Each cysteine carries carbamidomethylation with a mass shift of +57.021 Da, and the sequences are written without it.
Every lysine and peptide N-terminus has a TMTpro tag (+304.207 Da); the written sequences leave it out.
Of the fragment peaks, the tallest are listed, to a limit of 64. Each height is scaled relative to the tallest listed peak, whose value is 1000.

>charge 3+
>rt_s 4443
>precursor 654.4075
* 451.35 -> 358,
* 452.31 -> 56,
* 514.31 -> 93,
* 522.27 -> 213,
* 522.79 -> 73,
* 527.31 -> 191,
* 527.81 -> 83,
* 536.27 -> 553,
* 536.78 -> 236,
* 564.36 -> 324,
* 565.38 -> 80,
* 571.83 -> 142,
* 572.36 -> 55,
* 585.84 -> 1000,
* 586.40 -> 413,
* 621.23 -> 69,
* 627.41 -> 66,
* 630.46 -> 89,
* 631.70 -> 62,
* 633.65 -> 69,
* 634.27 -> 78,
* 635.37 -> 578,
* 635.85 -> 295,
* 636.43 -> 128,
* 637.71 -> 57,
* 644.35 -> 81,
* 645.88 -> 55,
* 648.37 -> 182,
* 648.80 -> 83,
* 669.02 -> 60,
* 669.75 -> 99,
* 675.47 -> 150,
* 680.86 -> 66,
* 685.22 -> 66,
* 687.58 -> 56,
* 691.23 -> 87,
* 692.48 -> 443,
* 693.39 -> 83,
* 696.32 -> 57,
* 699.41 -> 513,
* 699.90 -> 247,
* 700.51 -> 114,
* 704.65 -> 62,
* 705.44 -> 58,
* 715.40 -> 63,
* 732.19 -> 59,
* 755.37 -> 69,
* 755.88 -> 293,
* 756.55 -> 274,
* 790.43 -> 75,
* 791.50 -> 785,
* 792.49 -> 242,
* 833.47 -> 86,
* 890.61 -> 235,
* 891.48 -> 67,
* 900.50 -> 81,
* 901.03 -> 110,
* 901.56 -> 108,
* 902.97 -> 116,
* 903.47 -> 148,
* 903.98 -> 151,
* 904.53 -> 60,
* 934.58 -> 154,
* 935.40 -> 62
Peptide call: LSSLQTHVVQLK
Estimated confidence: 99%
Modifications: only the fixed ones | Formula: C76[13C]14H155N19[15N]4O24 | Calculated mass: 1960.1966 Da | Error: +2.1 ppm | Bond coverage: 7 of 11 | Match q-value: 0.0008 | Protein's organism: Macaca mulatta | Measured neutral mass: 1960.201 Da
Peak assignments:
* 585.84 = b8^2
* 791.50 = y4
* 635.37 = b9^2
* 536.27 = b7^2
* 699.41 = b10^2
* 692.48 = y3
* 451.35 = y1
* 564.36 = y2 or a3
* 755.88 = b11^2
* 792.49 = y4+i
* 890.61 = y5
* 934.58 = b6
* 675.47 = y3-NH3
* 514.31 = y6^2
* 833.47 = b5
* 693.39 = y3+i
* 891.48 = y5+i
* 935.40 = b6+i
* 452.31 = y1+i

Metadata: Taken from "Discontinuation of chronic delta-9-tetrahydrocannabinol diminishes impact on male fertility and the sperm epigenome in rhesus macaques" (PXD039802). The material is from Macaca mulatta. Sample conditions: run type: fraction series; material: seminal fluid; mixed conditions: pre-THC, moderate THC, heavy THC and post-discontinuation samples plus pooled reference. Digestion enzyme: trypsin. Instrument: Orbitrap Fusion. Fragment tolerance: 0.5 m/z.